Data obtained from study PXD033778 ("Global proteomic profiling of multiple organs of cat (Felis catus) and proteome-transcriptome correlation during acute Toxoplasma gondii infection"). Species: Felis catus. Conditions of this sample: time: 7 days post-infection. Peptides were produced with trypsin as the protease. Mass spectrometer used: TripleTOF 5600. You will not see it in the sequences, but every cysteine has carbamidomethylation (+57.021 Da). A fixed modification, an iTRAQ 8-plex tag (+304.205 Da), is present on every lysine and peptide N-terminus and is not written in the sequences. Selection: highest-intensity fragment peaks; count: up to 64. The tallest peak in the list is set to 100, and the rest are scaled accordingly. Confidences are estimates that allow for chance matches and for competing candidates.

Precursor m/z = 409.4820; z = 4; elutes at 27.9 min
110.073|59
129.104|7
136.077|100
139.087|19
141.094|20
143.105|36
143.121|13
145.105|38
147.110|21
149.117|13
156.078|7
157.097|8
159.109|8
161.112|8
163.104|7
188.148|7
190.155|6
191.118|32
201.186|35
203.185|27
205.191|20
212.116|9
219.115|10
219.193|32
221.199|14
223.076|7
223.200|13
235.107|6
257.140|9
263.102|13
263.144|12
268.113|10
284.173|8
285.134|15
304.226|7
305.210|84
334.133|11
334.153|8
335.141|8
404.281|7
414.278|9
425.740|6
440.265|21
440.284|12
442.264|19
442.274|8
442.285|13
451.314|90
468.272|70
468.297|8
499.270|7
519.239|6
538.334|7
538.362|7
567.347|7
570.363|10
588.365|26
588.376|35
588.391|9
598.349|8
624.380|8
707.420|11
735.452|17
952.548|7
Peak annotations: 110.073: H immonium | 136.077: Y immonium | 305.210: whole tag | 425.740: y4^2+ | 440.284: a1 | 451.314: y1 | 468.272: b1 | 499.270: y5^2+ | 567.347: b2 | 570.363: y2-18 | 588.376: y2 | 735.452: y3
Sequences that fit:
#1 YVAFDFHK - very high, 99%
Calculated mass: 1633.9078 Da; Error: -5.4 ppm; Intensity explained: 42%; Source protein: Phosphatidylinositol-3-phosphatase SAC1 (SACM1L, A0ABI8ALI2); Species: Felis catus; Observed mass: 1633.899 Da; Order not fixed by the main ion series: none